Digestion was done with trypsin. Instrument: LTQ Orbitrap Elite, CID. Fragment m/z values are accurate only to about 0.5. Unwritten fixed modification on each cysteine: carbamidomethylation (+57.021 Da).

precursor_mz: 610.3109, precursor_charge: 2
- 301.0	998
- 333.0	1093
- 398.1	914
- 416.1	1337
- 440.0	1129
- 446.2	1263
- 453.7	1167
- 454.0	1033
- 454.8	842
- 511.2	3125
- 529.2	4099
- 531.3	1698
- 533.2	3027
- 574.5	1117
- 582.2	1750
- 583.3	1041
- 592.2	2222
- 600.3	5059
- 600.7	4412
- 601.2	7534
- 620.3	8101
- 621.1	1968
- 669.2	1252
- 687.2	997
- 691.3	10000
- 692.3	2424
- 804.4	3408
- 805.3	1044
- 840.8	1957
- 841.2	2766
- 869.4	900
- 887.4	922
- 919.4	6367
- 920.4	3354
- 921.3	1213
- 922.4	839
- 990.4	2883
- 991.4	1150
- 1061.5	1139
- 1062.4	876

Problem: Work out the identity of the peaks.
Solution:
- y3, 333.0
- y4, 446.2
- y5, 533.2
- y6, 620.3
- y7, 691.3
- y8, 804.4
- y9, 919.4
- y10, 990.4
- y11, 1061.5
- y11^2, 531.3
- b4, 301.0
- b5, 416.1
- b6, 529.2
- b7, 600.3
- b8, 687.2
- b10, 887.4
- b5-18, 398.1
- b6-18, 511.2
- b7-18, 582.2
- b8-18, 669.2
- b10-18, 869.4
- parent-18^2, 601.2
- y6 isotope, 621.1
- y7 isotope, 692.3
- y8 isotope, 805.3
- y9 isotope, 920.4
- y10 isotope, 991.4
- y11 isotope, 1062.4

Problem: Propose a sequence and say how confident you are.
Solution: ASAADLASSLADK (prob. 0.99)